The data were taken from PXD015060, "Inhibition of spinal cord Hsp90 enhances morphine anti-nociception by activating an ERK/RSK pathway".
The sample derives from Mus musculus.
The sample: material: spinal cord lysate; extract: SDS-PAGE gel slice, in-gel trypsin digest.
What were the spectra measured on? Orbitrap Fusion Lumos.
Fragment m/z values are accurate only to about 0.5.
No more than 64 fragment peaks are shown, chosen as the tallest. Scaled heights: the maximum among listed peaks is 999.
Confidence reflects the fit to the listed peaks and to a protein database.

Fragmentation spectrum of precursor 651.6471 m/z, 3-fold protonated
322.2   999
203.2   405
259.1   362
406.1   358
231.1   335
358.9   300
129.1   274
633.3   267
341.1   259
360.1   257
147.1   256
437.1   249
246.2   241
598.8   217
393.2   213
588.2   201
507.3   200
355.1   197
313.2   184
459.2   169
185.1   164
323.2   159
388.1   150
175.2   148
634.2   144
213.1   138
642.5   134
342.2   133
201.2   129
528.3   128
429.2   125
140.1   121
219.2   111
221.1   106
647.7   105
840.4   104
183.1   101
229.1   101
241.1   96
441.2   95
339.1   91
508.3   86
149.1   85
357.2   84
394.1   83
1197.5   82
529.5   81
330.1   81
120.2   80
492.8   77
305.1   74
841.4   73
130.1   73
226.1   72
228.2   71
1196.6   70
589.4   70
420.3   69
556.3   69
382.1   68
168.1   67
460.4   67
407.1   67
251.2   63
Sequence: TEEVLSPDGSPSKS[Phospho]PSKK [75%] or TEEVLSPDGSPSKSPS[Phospho]KK [20%]
The fragments leave the site open.
Protein: Gamma-adducin (Add3, Q9QYB5) | Species: Mus musculus | Neutral mass: 1951.919 Da
Ion assignments, assuming the first: y(1) (147.1), a(2) (203.2), b(2)-H2O (213.1), b(2) (231.1), y(4)-H2O or b(4)-H2O (441.2), y(4) (459.2), y(4) iso1 (460.4), y(10)-H3PO4++ (492.8), y(5)-H3PO4 (528.3), y(12)-H3PO4++ (598.8), y(13)-H3PO4++ (642.5), y(12)++ (647.7), y(8)-H3PO4 (840.4), y(12)-H3PO4 (1196.6), y(11) (1197.5)